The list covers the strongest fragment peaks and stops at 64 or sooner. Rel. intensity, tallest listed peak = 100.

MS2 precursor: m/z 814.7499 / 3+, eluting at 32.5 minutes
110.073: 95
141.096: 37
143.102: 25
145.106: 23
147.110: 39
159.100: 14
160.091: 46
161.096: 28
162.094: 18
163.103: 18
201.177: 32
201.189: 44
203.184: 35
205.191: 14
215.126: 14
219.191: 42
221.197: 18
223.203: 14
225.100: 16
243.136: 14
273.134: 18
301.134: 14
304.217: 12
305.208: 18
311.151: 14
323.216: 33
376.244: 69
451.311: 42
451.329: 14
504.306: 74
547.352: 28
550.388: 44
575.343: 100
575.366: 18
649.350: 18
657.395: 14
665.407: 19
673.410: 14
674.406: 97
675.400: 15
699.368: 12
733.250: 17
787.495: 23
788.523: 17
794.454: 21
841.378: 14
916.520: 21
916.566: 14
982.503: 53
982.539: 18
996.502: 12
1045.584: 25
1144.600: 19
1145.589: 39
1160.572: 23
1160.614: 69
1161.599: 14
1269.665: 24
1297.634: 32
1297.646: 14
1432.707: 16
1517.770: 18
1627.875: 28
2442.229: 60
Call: [iTRAQ8plex]-AQAVLEEDHYGMEDVK[iTRAQ8plex] 99%
Mods: an iTRAQ 8-plex tag on the N-terminus and an iTRAQ 8-plex tag on K16
Chemical formula: C92[13C]14H168N26[15N]2O35S
Precursor mass error: -3.2 ppm
Explained intensity: 51%
Backbone bonds with an ion: 14 of 15
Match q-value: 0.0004
Protein's organism: Mus musculus
Stretches of unproven order: none
Peak assignments:
y1+ 451.311
y2+ 550.388
y3+ 665.407
y4+ 794.454
y6+ 982.503
y7+ 1145.589
b1+ 376.244
b2+ 504.306
b3+ 575.343
b4+ 674.406
b5+ 787.495
b7+ 1045.584
b8+ 1160.614
b9+ 1297.646
b9++ 649.350
b11+ 1517.770
b4-NH3+ 657.395
a3+ 547.352
a9+ 1269.665
parent+ 2442.229
immonium H 110.073

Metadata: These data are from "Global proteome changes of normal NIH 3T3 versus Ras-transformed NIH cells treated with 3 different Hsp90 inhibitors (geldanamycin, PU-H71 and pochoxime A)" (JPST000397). The sample comes from Mus musculus. Cell pellets after 24 h inhibitor or DMSO treatment; tryptic digestion, iTRAQ 8-plex labelling, peptide fractionation, LC-MS/MS on TripleTOF 5600, quantification with ProteinPilot. The sample: material: cultured fibroblast cells; time: 24 h treatment; medium: DMEM with 10% fetal bovine serum; mixed in run: normal NIH-3T3 and Ras-transformed NIH-3T3 cells treated with vehicle (DMSO), geldanamycin, PU-H71 or pochoxime A. Cleaved with trypsin. The instrument used was TripleTOF 5600.